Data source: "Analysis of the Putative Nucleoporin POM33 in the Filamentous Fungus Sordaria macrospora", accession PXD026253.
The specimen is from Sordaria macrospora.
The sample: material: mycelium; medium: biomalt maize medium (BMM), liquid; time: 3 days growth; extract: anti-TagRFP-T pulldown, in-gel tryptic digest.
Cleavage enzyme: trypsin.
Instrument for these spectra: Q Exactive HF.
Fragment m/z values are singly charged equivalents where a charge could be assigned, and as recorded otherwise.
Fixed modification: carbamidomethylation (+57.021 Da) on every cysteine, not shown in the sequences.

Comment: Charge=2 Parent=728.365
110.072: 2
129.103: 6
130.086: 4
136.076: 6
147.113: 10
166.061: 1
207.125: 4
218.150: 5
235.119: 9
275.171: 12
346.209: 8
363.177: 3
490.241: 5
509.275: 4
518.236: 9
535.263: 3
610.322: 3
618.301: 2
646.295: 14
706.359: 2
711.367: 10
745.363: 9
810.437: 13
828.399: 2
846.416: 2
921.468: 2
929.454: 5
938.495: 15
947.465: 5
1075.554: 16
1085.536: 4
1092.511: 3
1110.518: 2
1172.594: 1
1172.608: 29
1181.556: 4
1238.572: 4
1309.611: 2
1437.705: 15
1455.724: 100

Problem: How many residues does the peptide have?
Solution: 14 residues in total.

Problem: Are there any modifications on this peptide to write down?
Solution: Yes. The peptide carries the following: cyclisation to pyroglutamate on the N-terminus.

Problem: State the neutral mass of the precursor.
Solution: 1454.715 Da; that is (m/z − 1.00728) times 2.

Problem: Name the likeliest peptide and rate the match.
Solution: (pyro)-QATPHQVTTYAGAK - 99%

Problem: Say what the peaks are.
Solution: imm(H) at 110.072; y(1)-H2O at 129.103; y(1)-NH3 at 130.086; imm(Y) at 136.076; y(1) at 147.113; int(PH-CO) at 207.125; y(2) at 218.150; int(PH) at 235.119; y(3) at 275.171; y(4) at 346.209; int(PHQ) at 363.177; a(5) at 490.241; y(5) at 509.275; b(5) at 518.236; y(6) at 610.322; a(6) at 618.301; b(6) at 646.295; y(7) at 711.367; b(7) at 745.363; y(8) at 810.437; b(8)-H2O at 828.399; b(8) at 846.416; y(9)-NH3 at 921.468; b(9)-H2O at 929.454; y(9) at 938.495; b(9) at 947.465; y(10) at 1075.554; b(10)-H2O at 1092.511; b(10) at 1110.518; y(11) at 1172.608; b(11) at 1181.556; b(12) at 1238.572; b(13) at 1309.611; precursor at 1455.724